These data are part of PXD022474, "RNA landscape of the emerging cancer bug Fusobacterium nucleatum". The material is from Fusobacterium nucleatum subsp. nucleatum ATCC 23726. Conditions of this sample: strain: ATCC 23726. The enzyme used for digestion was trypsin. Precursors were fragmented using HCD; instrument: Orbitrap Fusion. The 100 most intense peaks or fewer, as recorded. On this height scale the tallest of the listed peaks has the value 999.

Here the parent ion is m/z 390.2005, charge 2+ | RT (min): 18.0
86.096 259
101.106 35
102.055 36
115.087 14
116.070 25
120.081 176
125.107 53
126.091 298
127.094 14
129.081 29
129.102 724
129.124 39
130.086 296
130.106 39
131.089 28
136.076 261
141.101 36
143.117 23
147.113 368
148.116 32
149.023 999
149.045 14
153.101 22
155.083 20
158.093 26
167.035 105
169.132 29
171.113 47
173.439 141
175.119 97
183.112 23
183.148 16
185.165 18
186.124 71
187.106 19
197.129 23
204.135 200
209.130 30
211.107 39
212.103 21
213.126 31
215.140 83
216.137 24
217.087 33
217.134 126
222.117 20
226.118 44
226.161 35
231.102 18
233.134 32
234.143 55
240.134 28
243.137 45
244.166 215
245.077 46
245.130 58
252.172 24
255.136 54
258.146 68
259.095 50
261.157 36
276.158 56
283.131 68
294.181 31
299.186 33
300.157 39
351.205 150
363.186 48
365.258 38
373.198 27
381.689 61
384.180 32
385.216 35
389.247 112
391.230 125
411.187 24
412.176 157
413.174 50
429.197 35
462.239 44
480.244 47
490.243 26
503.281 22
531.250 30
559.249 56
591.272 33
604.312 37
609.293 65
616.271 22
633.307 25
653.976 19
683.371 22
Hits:
#1 EIGEFGK, probability 95%
Elemental formula: C35H54N8O12
Calculated mass: 778.3861 Da
Error: +0.4 ppm
Backbone bonds with an ion: 5 of 6
Observed mass: 778.386 Da
Matched peaks:
147.113	y1
204.135	y2
351.205	y3
480.244	y4
243.137	b2
300.157	b3
429.197	b4
129.102	y1-18
130.086	y1-17
186.124	y2-18
187.106	y2-17
462.239	y4-18
411.187	b4-18
102.055	a1
215.140	a2
381.689	precursor-17^2
86.096	imm. L/I
101.106	imm. K
120.081	imm. F
130.106	y1-18 13C
131.089	y1-17 13C
148.116	y1 13C